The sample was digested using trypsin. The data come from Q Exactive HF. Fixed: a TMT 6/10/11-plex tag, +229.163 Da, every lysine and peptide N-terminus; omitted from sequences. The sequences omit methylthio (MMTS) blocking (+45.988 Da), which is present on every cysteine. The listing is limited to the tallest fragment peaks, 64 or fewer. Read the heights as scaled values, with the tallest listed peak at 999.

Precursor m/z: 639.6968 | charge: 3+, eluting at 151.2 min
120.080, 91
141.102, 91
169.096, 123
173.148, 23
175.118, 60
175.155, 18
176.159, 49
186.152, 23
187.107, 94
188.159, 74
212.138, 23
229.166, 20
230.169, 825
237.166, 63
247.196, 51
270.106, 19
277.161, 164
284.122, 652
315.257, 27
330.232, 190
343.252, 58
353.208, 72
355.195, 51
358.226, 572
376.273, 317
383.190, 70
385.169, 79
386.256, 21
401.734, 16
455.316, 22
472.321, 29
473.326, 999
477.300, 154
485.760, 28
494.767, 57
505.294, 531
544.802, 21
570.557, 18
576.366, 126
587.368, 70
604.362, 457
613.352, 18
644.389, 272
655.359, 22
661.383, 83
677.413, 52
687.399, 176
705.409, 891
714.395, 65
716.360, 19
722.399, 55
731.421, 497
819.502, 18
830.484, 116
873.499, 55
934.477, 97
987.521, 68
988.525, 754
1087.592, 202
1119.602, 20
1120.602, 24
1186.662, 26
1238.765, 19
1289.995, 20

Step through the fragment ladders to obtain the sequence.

Precursor at m/z 639.6968 and 3+, hence neutral mass 1916.069 Da.

y ladder, read from the C-terminal end, beginning with water plus a proton (19.018):
y1 376.273: +357.255 = K(+229.16)
y2 473.326: +97.053 = P
y3 587.368: +114.042 = N
y4 644.389: +57.021 = G
y5 731.421: +87.032 = S
y6 830.484: +99.063 = V
From the final y ion to the whole peptide (MH+): 1086.59 = a gap, not read here

b ladder (N-terminus first), start = proton (1.007):
b1 358.226: +357.219 = Q with the terminal +229.16
b2 505.294: +147.068 = F
b3 604.362: +99.068 = V
b4 705.409: +101.047 = T
b6 873.499: +168.090 = a gap that fits A + P (order open)
b7 988.525: +115.026 = D
b8 1087.592: +99.067 = V
b9 1186.662: +99.070 = V

These singly charged ions give only part of the sequence: QFVT[168.090]DVVSGNPK.

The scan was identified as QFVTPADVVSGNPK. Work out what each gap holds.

The gap of 168.090 is PA, calculated 168.090.
Peptide mass: 1916.077 Da (calculated).

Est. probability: 0.99
Interpreted peaks: [(120.080, "imm. F"), (141.102, "int PA-CO"), (169.096, "int PA"), (187.107, "int VS"), (230.169, "whole tag"), (237.166, "y2++"), (284.122, "int PAD"), (330.232, "a1"), (358.226, "b1"), (376.273, "y1"), (383.190, "int PADV"), (385.169, "int TPAD"), (455.316, "y2-H2O"), (473.326, "y2"), (477.300, "a2"), (505.294, "b2"), (576.366, "a3"), (587.368, "y3"), (604.362, "b3"), (644.389, "y4"), (677.413, "a4"), (687.399, "b4-H2O"), (705.409, "b4"), (714.395, "y5-NH3"), (731.421, "y5"), (830.484, "y6"), (873.499, "b6"), (988.525, "b7"), (1087.592, "b8"), (1186.662, "b9")]